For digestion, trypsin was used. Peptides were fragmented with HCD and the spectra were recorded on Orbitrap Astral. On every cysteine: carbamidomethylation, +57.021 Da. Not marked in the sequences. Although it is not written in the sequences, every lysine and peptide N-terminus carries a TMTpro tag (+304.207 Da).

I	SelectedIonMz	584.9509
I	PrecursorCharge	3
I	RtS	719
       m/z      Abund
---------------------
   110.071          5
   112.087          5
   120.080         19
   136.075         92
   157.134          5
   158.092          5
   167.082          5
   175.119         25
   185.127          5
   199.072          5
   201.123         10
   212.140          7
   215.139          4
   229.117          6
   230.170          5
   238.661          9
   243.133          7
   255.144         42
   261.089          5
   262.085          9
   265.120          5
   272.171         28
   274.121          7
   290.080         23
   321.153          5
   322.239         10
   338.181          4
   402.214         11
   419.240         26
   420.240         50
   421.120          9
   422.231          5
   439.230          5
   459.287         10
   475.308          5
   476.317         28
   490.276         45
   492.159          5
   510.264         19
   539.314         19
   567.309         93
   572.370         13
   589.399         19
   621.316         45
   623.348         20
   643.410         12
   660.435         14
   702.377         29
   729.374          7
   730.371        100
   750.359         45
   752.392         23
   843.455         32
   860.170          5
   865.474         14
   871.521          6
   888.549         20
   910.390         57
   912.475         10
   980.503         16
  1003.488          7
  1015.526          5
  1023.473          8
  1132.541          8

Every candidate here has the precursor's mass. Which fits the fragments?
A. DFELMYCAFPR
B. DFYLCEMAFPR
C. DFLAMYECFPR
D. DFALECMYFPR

Candidate B. Counting the matched b and y ions gives 6 for A, 13 for B, 5 for C and 5 for D.

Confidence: near certain, 99%
Explained peaks: [(175.119, "y1"), (272.171, "y2"), (419.240, "y3"), (490.276, "y4"), (621.316, "y5"), (750.359, "y6"), (910.390, "y7"), (1023.473, "y8"), (420.240, "b1"), (567.309, "b2"), (730.371, "b3"), (843.455, "b4"), (1003.488, "b5"), (158.092, "y1-NH3"), (255.144, "y2-NH3"), (402.214, "y3-NH3"), (539.314, "a2"), (702.377, "a3"), (261.089, "internal EM"), (262.085, "internal CE-CO"), (274.121, "internal LC"), (290.080, "internal CE"), (421.120, "internal CEM"), (492.159, "internal CEMA"), (112.087, "imm R-NH3"), (120.080, "imm F"), (136.075, "imm Y")]